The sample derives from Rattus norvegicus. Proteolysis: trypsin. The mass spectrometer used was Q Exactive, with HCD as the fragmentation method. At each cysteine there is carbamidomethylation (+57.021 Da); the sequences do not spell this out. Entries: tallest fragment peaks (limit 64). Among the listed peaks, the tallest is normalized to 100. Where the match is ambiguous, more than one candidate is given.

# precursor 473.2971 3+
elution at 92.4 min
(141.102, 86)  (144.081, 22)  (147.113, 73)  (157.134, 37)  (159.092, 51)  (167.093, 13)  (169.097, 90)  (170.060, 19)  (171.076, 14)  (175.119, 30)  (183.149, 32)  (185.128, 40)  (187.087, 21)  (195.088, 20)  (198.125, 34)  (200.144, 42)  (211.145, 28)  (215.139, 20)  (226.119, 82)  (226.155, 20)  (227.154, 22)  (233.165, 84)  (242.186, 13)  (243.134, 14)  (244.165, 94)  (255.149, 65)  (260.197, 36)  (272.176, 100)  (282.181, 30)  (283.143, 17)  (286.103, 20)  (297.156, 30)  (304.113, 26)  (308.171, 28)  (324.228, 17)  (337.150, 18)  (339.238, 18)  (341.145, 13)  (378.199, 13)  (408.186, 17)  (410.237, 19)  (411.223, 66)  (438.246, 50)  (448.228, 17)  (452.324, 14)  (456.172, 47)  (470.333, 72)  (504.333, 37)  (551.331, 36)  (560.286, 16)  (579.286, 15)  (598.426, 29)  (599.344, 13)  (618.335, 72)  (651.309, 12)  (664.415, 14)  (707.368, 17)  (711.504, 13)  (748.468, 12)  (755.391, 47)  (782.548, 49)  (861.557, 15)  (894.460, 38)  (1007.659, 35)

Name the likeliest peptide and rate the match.
PALEPQAIKPILK [high, 99%]

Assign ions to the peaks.
147.113 = y1; 260.197 = y2; 470.333 = y4; 598.426 = y5; 782.548 = y7; 1007.659 = y9; 504.333 = y9^2; 169.097 = b2; 282.181 = b3; 411.223 = b4; 707.368 = b7; 242.186 = y2-H2O; 452.324 = y4-H2O; 227.154 = y4-NH3^2; 141.102 = a2; 297.156 = int. PQA; 324.228 = int. PIL; 339.238 = int. IKP; 410.237 = int. PQAI

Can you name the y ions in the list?
y1, y2, y4, y5, y7 and y9.